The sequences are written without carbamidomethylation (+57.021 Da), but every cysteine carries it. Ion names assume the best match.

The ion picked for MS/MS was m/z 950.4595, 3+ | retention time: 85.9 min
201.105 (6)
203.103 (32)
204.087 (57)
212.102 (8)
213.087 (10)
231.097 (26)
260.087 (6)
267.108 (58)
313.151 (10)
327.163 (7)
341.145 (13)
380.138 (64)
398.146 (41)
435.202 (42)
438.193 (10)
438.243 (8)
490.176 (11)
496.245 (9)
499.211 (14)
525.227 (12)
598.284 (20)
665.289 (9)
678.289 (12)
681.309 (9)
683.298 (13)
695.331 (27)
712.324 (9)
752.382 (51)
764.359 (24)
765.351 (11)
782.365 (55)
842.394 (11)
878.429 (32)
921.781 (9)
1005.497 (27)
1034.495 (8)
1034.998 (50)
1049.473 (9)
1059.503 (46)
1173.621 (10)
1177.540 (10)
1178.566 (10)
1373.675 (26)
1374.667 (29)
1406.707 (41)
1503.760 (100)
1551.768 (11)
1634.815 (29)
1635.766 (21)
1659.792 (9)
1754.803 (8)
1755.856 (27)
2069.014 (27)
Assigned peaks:
| m/z | ion |
|---|---|
| 267.108 | y_5-NH3^2 |
| 313.151 | internal-PNT |
| 341.145 | internal-PDQ |
| 435.202 | y_4 |
| 499.211 | internal-PDQSA |
| 525.227 | b_5 |
| 598.284 | internal-PDQSAV |
| 665.289 | b_7-H2O |
| 678.289 | y_7 |
| 683.298 | b_7 |
| 764.359 | b_8-H2O |
| 765.351 | b_8-NH3 |
| 782.365 | b_8 |
| 878.429 | y_17^2 |
| 1034.495 | y_20^2 |
| 1049.473 | y_10 |
| 1177.540 | y_11 |
| 1373.675 | y_13 |
| 1374.667 | y_13+i |
| 1755.856 | y_17 |
Interpretation: SPPDQSAVPNTPPSTPVKLEEAGDGCAK [strong, 90%]
Monoisotopic mass: 2848.3549 Da; Error: +0.6 ppm; Explained intensity: 35%; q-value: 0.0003; Measured neutral mass: 2848.357 Da

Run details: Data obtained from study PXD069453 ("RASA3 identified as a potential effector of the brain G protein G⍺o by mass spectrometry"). This sample is of Mus musculus origin. The sample: material: whole brain lysate immunoprecipitate; treatment: anti-Gαo IP, GDP; dose: 100 µM nucleotide; extract: gel plug in-gel tryptic digest. Protease used: trypsin. Instrument of acquisition: Q Exactive Plus.